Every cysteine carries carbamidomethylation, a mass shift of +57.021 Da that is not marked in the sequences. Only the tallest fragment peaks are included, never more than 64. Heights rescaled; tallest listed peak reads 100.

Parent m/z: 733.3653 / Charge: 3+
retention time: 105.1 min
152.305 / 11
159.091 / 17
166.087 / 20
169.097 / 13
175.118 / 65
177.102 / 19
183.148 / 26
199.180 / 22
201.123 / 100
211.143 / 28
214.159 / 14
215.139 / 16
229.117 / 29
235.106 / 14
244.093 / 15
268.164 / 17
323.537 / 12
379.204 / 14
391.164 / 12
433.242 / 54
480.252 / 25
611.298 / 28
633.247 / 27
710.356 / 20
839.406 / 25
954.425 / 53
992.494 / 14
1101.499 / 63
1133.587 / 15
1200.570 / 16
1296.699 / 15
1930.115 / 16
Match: DLATENGALLVFDEVMTGFR (99%)
Elemental formula: C97H152N24O32S
Calculated monoisotopic mass: 2197.0725 Da
Mass error: +0.7 ppm
Cleavages seen: 10 of 19
Labelled peaks:
201.123 a2
175.118 y1
1101.499 y9
954.425 y8
229.117 b2
611.298 y5
480.252 y4
839.406 y7
710.356 y6
1200.570 y10
244.093 int EN
379.204 y3

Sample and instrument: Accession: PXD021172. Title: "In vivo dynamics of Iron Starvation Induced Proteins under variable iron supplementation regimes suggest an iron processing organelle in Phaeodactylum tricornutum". Material from Phaeodactylum tricornutum was analysed. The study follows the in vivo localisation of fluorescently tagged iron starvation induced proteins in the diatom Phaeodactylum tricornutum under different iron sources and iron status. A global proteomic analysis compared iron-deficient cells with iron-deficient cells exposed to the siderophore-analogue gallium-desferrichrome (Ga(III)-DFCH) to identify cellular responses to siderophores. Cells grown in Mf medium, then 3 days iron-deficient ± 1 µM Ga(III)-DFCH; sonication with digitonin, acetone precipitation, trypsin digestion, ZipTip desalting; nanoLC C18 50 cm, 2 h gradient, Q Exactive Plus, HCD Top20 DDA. Conditions of this sample: material: cells. The peptides result from digestion with trypsin. Tandem mass spectra were obtained on Q Exactive Plus.